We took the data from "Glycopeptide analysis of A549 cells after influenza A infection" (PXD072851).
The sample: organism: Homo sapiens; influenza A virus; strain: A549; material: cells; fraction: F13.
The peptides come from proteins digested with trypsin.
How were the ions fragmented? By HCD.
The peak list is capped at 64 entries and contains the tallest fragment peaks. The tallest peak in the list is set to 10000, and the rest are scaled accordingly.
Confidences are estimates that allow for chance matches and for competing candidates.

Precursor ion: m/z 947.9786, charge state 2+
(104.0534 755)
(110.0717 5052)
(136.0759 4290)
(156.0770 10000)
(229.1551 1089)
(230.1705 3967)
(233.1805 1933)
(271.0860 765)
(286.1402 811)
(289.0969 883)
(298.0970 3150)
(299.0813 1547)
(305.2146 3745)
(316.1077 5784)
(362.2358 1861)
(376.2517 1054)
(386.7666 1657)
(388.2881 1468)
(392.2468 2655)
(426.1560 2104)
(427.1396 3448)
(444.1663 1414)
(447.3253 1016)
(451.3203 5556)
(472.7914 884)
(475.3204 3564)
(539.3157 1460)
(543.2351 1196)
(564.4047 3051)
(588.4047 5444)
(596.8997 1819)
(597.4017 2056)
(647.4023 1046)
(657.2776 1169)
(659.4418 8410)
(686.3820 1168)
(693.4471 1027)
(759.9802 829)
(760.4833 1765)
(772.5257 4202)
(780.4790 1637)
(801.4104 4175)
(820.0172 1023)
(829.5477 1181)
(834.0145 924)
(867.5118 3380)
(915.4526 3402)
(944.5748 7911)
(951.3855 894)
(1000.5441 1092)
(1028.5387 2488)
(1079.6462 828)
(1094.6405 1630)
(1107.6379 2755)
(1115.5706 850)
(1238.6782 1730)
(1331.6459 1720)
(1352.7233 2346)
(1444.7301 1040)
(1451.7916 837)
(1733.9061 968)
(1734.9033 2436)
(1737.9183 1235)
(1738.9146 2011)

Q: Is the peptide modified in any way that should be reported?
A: Yes, the peptide carries a TMTpro tag on the N-terminus and carbamidomethylation on C13.

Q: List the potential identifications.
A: (tmtpro)-GLLALGDYMNVQC(cam)H (firm, 99%)

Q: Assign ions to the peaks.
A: [(156.0770, "y1"), (659.4418, "b4"), (944.5748, "b7"), (316.1077, "y2"), (588.4047, "b3"), (110.0717, "Imm-H"), (136.0759, "Imm-Y"), (772.5257, "b5"), (305.2146, "intact tag"), (475.3204, "b2"), (427.1396, "y3-NH3"), (298.0970, "y2-H2O"), (1107.6379, "b8"), (1352.7233, "b10"), (426.1560, "y3-H2O"), (362.2358, "b1"), (1238.6782, "b9"), (444.1663, "y3"), (543.2351, "y4"), (829.5477, "b6"), (657.2776, "y5"), (447.3253, "a2"), (951.3855, "y7"), (289.0969, "internal-QC(cam)"), (1451.7916, "b11"), (1079.6462, "a8"), (286.1402, "internal-LGD"), (104.0534, "Imm-M")]